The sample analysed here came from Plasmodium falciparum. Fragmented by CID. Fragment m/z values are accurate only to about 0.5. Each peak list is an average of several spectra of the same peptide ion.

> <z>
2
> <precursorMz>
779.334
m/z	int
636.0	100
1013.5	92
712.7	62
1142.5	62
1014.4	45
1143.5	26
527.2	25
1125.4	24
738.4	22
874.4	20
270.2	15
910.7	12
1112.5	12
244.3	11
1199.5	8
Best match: SSIQENNTC[Carbamidomethyl]IS[Phospho]PK, probable
Modifications: carbamidomethylation on C9 and phosphorylation on S11; Monoisotopic mass: 1556.6542 Da; Matched intensity: 78%; Stretches of unproven order: S1-I3, N6-T8, C9-S11, P12-K13
Marked peaks: y2 (244.3), b3-18 (270.2), b5-18 (527.2), y10^2+ (636.0), b8 (874.4), y8 (1013.5), y8 iso1 (1014.4), y9-17 (1125.4), y9 (1142.5), y9 iso1 (1143.5)